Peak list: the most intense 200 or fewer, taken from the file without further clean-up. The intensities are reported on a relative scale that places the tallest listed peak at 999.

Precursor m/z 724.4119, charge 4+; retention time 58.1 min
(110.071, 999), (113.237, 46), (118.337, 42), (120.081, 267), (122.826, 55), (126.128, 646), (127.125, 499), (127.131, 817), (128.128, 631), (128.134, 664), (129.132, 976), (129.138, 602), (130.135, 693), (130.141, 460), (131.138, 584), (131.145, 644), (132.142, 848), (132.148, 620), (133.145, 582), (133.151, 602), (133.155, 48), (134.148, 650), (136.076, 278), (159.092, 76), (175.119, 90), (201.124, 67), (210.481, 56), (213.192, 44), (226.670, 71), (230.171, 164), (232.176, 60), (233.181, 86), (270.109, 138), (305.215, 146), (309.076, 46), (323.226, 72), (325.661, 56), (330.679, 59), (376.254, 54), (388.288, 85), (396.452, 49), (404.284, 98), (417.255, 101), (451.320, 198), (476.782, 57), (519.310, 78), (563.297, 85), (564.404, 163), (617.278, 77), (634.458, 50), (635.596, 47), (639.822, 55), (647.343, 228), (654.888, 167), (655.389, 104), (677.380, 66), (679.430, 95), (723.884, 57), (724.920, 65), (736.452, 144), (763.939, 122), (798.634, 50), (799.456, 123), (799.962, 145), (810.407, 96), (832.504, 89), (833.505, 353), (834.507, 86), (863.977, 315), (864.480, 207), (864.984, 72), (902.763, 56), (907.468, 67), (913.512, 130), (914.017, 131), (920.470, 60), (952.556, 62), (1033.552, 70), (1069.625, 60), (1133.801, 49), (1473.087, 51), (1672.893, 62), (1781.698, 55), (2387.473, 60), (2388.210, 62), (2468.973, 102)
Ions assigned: 110.071: immonium H, 120.081: immonium F, 126.128: reporter, 127.125: reporter, 127.131: reporter, 128.128: reporter, 128.134: reporter, 129.132: reporter, 129.138: reporter, 130.135: reporter, 130.141: reporter, 131.138: reporter, 131.145: reporter, 132.142: reporter, 132.148: reporter, 133.145: reporter, 133.151: reporter, 133.155: reporter, 134.148: reporter, 270.109: internal PGD, 305.215: cleaved tag, 404.284: b1, 417.255: y5++, 451.320: y1, 476.782: y6-H2O++, 519.310: b2, 564.404: y2, 654.888: b6++, 655.389: b6++ isotope, 677.380: internal EK[TMTpro]D, 679.430: y3, 736.452: y4, 763.939: b8++, 799.456: b9++, 799.962: b9++ isotope, 833.505: y5, 834.507: y5 isotope, 863.977: b10++, 864.480: b10++ isotope, 864.984: b10++ 2nd isotope, 913.512: b11++, 914.017: b11++ isotope, 952.556: y6-H2O, 1069.625: y7
Shortlist:
- [TMTpro]-VDLEK[TMTpro]DFAAEVVHPGDLK[TMTpro]: confident, 99%
Modified residues: a TMTpro tag on the N-terminus, a TMTpro tag on K5 and a TMTpro tag on K18
Molecular formula: C113[13C]21H215N25[15N]6O38
Theoretical neutral mass: 2893.6371 Da
Mass error: -6.4 ppm
Matched intensity: 83%
Bonds covered: 12 of 17
Protein match: Tyrosine--tRNA ligase, cytoplasmic (YARS1, P54577)
Cleavage: one end was not made by the enzyme

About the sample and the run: The analysed material came from Homo sapiens. Experimental condition: strain: LNCaP; material: nuclear lysate. Proteins were cut into peptides with trypsin. Measured on Orbitrap Exploris 480 (HCD).